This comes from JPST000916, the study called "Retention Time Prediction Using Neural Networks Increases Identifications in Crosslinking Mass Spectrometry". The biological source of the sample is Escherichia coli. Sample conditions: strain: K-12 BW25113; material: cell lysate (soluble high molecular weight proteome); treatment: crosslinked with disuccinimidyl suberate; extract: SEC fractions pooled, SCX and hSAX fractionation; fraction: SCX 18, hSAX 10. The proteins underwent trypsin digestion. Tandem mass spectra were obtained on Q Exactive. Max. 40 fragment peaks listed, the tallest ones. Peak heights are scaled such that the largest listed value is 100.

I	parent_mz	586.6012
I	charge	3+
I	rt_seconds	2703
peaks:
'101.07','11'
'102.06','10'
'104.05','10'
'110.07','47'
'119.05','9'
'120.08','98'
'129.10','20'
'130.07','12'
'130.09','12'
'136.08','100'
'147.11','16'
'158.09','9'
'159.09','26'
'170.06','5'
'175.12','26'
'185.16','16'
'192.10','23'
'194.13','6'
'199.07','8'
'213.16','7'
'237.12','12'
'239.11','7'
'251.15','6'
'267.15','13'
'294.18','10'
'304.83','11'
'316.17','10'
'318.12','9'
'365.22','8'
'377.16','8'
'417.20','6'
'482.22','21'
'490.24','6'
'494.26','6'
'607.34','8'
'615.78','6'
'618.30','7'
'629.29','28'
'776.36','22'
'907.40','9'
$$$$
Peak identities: 175.12 y1, 482.22 y3, 629.29 y4, 776.36 y5, 907.40 y6, 158.09 y1-NH3, 318.12 y2-NH3, 239.11 b2-H2O, 377.16 b3-NH3, 490.24 b4-NH3, 618.30 b5-NH3, 417.20 b7-H2O^2, 101.07 a1, 251.15 internal HI, 102.06 immonium E, 104.05 immonium M, 110.07 immonium H, 120.08 immonium F
Candidate sequences:
#1 QQHIQSEMFFFC(cam)R	very likely, 90%
Calculated monoisotopic mass: 1756.7814 Da | Intensity explained: 50% | Neutral mass: 1756.782 Da | Order not fixed by the main ion series: Q1-E7, F11-C12